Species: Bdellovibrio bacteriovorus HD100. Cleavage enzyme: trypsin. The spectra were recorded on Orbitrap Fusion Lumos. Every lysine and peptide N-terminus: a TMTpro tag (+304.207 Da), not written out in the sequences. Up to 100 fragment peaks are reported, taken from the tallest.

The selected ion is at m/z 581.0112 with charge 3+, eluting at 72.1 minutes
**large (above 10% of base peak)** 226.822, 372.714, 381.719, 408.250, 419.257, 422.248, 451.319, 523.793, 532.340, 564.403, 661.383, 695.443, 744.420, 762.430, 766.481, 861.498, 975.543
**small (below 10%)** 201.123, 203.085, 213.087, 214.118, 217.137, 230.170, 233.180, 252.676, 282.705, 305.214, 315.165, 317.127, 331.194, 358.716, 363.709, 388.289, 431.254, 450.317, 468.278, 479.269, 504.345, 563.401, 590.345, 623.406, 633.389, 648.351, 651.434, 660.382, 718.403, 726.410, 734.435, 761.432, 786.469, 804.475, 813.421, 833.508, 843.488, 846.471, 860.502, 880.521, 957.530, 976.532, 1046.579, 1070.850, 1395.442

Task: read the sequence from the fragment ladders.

Neutral mass 1740.012 Da (precursor m/z 581.0112, 3+).

y series, read from the C-terminus, starting from water plus a proton (19.018):
y1 451.319: +432.301 = K(+304.21)
y2 564.403: +113.084 = L/I
y3 695.443: +131.040 = M
y4 766.481: +71.038 = A
y5 880.521: +114.040 = N
Beyond the last y ion, up to the whole peptide (MH+): 860.50 = an unread stretch

b series from the N-terminal end, starting value H+ (1.007):
b1 419.257: +418.250 = N with the terminal +304.21
b2 532.340: +113.083 = L/I
b3 661.383: +129.043 = E
b4 762.430: +101.047 = T
b5 861.498: +99.068 = V
b6 975.543: +114.045 = N
b7 1046.579: +71.036 = A
Whole peptide (MH+, less water) minus the last b ion: 676.43 = an unread stretch

Calculated mass 1740.010 Da; matched peptide NIETVNAMLK. These steps cannot tell L from I.

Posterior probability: 0.99
Matched peaks: 201.123 -> internal-TV, 203.085 -> internal-AM, 214.118 -> internal-VN, 282.705 -> y2++, 305.214 -> cleaved tag, 315.165 -> internal-TVN, 317.127 -> internal-NAM, 419.257 -> b1, 451.319 -> y1, 504.345 -> a2, 532.340 -> b2, 564.403 -> y2, 633.389 -> a3, 661.383 -> b3, 695.443 -> y3, 734.435 -> a4, 744.420 -> b4-H2O, 762.430 -> b4, 766.481 -> y4, 833.508 -> a5, 843.488 -> b5-H2O, 861.498 -> b5, 880.521 -> y5, 957.530 -> b6-H2O, 975.543 -> b6, 1046.579 -> b7